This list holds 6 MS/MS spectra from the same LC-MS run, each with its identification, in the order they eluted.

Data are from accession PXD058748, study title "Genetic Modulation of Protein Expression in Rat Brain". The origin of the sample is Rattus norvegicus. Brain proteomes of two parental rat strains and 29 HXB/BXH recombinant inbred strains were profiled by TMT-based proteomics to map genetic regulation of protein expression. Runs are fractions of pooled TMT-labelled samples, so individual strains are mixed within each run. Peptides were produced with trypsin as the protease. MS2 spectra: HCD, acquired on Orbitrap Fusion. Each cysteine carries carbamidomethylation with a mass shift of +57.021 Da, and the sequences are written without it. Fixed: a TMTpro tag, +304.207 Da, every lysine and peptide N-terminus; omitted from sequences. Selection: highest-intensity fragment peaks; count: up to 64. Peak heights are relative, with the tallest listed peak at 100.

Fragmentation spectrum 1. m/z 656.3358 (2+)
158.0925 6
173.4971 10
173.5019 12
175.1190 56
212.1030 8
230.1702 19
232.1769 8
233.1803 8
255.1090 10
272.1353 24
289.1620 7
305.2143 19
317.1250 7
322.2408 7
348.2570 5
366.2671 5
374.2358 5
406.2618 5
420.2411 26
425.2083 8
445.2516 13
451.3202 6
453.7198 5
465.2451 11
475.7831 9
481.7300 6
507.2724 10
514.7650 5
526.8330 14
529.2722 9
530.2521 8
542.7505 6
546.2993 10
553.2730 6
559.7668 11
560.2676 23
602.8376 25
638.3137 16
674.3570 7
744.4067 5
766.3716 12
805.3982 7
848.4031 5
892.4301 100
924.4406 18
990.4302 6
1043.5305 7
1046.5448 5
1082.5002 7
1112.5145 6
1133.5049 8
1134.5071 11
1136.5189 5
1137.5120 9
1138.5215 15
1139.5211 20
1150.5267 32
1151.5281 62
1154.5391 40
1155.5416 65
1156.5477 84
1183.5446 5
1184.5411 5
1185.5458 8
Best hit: DSMQTGVNR
Match probability: 99%
Competing matches: n/a
Elemental formula: C46[13C]7H91N15[15N]2O19S
Precursor mass error: -0.2 ppm
Intensity explained: 34%
Backbone bonds with an ion: 8 of 8
Protein: G-protein coupled receptor-associated sorting protein 1 (Gprasp1, Q920R4)
Neutral mass: 1310.657 Da
Order not fixed by the main ion series: none
Annotation: 158.09 -> y1-NH3; 175.12 -> y1; 272.14 -> y2-NH3; 289.16 -> y2; 305.21 -> whole tag; 420.24 -> b1; 445.25 -> y4; 507.27 -> b2; 529.27 -> y5-NH3; 546.30 -> y5; 638.31 -> b3; 674.36 -> y6; 766.37 -> b4; 805.40 -> y7; 892.43 -> y8; 924.44 -> b6

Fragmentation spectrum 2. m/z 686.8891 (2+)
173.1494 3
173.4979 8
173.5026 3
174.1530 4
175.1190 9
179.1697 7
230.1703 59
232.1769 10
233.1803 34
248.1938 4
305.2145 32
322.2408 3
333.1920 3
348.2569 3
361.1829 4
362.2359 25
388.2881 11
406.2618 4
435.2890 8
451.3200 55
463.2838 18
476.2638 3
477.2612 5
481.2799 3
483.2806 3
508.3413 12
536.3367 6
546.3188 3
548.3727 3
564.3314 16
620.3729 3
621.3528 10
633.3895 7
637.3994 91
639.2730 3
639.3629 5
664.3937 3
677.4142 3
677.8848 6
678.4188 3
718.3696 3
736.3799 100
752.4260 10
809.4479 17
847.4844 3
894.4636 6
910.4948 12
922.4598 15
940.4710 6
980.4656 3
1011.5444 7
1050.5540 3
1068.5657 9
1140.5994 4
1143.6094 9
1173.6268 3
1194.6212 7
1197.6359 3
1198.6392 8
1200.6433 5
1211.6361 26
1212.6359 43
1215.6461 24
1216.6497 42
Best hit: GTTGDWK
Match probability: 99%
Competing matches: n/a
Elemental formula: C49[13C]14H99N11[15N]4O18
Precursor mass error: -0.5 ppm
Intensity explained: 51%
Backbone bonds with an ion: 6 of 6
Neutral mass: 1371.764 Da
Order not fixed by the main ion series: none
Annotation: 305.21 -> whole tag; 362.24 -> b1; 435.29 -> a2; 451.32 -> y1; 463.28 -> b2; 536.34 -> a3; 546.32 -> b3-H2O; 564.33 -> b3; 620.37 -> y2-NH3; 621.35 -> b4; 637.40 -> y2; 677.88 -> p-H2O^2+; 718.37 -> b5-H2O; 736.38 -> b5; 752.43 -> y3; 809.45 -> y4; 894.46 -> a6; 910.49 -> y5; 922.46 -> b6; 1011.54 -> y6

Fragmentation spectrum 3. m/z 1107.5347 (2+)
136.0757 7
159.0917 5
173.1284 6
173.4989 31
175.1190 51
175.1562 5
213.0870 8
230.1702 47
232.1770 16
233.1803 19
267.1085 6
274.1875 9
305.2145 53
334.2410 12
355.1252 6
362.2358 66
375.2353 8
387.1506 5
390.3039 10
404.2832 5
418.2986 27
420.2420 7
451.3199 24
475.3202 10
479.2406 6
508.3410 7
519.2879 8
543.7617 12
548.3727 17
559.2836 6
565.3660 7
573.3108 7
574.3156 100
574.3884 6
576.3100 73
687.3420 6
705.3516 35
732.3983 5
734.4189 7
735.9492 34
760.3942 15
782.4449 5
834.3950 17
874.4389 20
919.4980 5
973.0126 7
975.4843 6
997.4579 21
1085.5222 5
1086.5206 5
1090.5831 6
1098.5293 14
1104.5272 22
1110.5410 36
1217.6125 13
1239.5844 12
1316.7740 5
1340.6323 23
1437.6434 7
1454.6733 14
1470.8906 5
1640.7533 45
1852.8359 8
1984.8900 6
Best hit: GPDWNTELYEEGGSTVR
Match probability: 99%
Competing matches: n/a
Elemental formula: C90[13C]7H145N23[15N]2O34
Precursor mass error: -0.6 ppm
Intensity explained: 66%
Backbone bonds with an ion: 14 of 16
Protein: Phosphorylase b kinase regulatory subunit alpha, skeletal muscle isoform (Phka1, Q64649)
Neutral mass: 2213.055 Da
Order not fixed by the main ion series: P2-D3, G13-S14
Annotation: 136.08 -> imm Y; 159.09 -> imm W; 175.12 -> y1; 213.09 -> int PD; 274.19 -> y2; 305.21 -> whole tag; 334.24 -> a1; 362.24 -> b1; 375.24 -> y3; 519.29 -> y5; 559.28 -> y6-NH3; 574.32 -> b3; 576.31 -> y6; 687.34 -> y7-H2O; 705.35 -> y7; 732.40 -> a4; 760.39 -> b4; 834.40 -> y8; 874.44 -> b5; 975.48 -> b6; 997.46 -> y9; 1086.52 -> b7-H2O; 1098.53 -> p-H2O^2+; 1104.53 -> b7; 1110.54 -> y10; 1217.61 -> b8; 1239.58 -> y11; 1340.63 -> y12; 1437.64 -> y13-NH3; 1454.67 -> y13; 1640.75 -> y14; 1852.84 -> y16

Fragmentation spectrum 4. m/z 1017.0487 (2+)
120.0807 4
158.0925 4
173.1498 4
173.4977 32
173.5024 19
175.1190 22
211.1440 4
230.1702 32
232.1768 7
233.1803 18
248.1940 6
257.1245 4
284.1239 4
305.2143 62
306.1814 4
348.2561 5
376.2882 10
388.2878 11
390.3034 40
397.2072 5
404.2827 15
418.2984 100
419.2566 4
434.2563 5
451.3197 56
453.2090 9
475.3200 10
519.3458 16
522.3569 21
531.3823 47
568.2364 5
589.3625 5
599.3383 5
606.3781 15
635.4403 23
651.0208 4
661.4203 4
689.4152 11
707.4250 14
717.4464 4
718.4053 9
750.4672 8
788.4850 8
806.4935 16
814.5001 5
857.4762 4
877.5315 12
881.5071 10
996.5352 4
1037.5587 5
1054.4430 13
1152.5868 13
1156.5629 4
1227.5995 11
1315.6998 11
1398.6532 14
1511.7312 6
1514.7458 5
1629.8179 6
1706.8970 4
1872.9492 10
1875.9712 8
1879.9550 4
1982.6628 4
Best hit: ITSTVACDMDLAK
Match probability: 99%
Competing matches: n/a
Elemental formula: C74[13C]14H151N17[15N]4O28S2
Precursor mass error: -0.1 ppm
Intensity explained: 55%
Backbone bonds with an ion: 12 of 12
Protein: Gamma-aminobutyric acid receptor subunit delta (Gabrd, P18506)
Neutral mass: 2032.083 Da
Order not fixed by the main ion series: none
Annotation: 305.21 -> whole tag; 390.30 -> a1; 418.30 -> b1; 451.32 -> y1; 519.35 -> b2; 522.36 -> y2; 606.38 -> b3; 635.44 -> y3; 689.42 -> b4-H2O; 707.43 -> b4; 750.47 -> y4; 788.49 -> b5-H2O; 806.49 -> b5; 877.53 -> b6; 881.51 -> y5; 996.54 -> y6; 1037.56 -> b7; 1152.59 -> b8; 1156.56 -> y7; 1227.60 -> y8; 1398.65 -> b10; 1511.73 -> b11; 1514.75 -> y11

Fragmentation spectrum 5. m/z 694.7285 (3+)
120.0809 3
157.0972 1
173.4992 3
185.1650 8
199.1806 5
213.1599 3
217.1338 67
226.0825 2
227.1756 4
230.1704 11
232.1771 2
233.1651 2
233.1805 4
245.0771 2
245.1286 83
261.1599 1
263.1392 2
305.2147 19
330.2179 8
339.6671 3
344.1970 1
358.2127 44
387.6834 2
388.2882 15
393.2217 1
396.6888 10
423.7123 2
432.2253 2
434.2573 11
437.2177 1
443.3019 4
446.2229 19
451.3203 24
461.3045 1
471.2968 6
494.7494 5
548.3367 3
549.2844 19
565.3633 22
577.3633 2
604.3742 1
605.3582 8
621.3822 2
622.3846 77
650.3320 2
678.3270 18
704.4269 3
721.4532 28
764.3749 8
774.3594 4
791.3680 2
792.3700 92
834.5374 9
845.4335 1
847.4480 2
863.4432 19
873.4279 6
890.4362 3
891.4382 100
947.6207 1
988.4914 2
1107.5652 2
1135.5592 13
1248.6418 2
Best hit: EDENVPFLLVGNK
Match probability: 99%
Competing matches: n/a
Elemental formula: C82[13C]14H154N18[15N]4O28
Precursor mass error: -0.8 ppm
Intensity explained: 87%
Backbone bonds with an ion: 12 of 12
Protein: Ras-related protein Ral-A (Rala, P63322)
Neutral mass: 2081.164 Da
Order not fixed by the main ion series: none
Annotation: 120.08 -> imm F; 157.10 -> int VG; 185.17 -> int LV-CO; 199.18 -> int LL-CO; 213.16 -> int LV; 217.13 -> int PF-CO; 227.18 -> int LL; 233.17 -> int FL-CO; 245.08 -> int DE; 245.13 -> int PF; 261.16 -> int FL; 305.21 -> whole tag; 344.20 -> int VPF; 358.21 -> int PFL; 434.26 -> b1; 451.32 -> y1; 471.30 -> int PFLL; 548.34 -> y2-NH3; 549.28 -> b2; 565.36 -> y2; 604.37 -> y3-H2O; 605.36 -> y3-NH3; 622.38 -> y3; 650.33 -> a3; 678.33 -> b3; 704.43 -> y4-NH3; 721.45 -> y4; 764.37 -> a4; 774.36 -> b4-H2O; 792.37 -> b4; 834.54 -> y5; 863.44 -> a5; 873.43 -> b5-H2O; 891.44 -> b5; 947.62 -> y6; 988.49 -> b6; 1107.57 -> a7; 1135.56 -> b7; 1248.64 -> b8

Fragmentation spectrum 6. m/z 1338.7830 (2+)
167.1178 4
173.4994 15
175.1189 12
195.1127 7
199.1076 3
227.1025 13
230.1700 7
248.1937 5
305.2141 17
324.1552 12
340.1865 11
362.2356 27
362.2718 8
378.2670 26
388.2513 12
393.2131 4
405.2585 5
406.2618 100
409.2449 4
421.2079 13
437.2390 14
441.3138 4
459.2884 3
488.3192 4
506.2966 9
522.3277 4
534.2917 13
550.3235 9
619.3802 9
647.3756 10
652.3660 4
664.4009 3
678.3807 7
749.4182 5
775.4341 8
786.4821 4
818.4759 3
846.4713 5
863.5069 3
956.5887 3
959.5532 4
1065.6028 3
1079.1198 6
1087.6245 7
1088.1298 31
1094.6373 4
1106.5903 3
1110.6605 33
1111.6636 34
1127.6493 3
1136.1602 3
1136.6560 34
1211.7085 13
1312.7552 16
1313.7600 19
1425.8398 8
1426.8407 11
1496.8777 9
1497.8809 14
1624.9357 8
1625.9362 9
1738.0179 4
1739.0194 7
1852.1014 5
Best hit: TPPPELLQALTTPGGLGQLTLVR
Match probability: 99%
Competing matches: n/a
Elemental formula: C115[13C]7H207N29[15N]2O35
Precursor mass error: -1.2 ppm
Intensity explained: 65%
Backbone bonds with an ion: 13 of 22
Protein: Huntingtin (Htt, P51111)
Neutral mass: 2675.551 Da
Order not fixed by the main ion series: P3-L6, P13-G14, G15-L16, G17-L19, T20-V22
Annotation: 175.12 -> y1; 305.21 -> whole tag; 324.16 -> int PPE; 340.19 -> int PEL; 378.27 -> a1; 406.26 -> b1; 421.21 -> int PPPE; 437.24 -> int PPEL; 488.32 -> y4; 534.29 -> int PPPEL; 550.32 -> int PPELL; 647.38 -> int PPPELL; 652.37 -> int PELLQA; 678.38 -> int PPELLQ; 786.48 -> y7; 956.59 -> y9; 1079.12 -> y21-NH3^2+; 1087.62 -> y21^2+; 1110.66 -> y11; 1111.66 -> y11 iso1; 1127.65 -> y22-NH3^2+; 1136.16 -> y22^2+; 1211.71 -> y12; 1312.76 -> y13; 1313.76 -> y13 iso1; 1425.84 -> y14; 1426.84 -> y14 iso1; 1496.88 -> y15; 1497.88 -> y15 iso1; 1624.94 -> y16; 1625.94 -> y16 iso1; 1738.02 -> y17; 1739.02 -> y17 iso1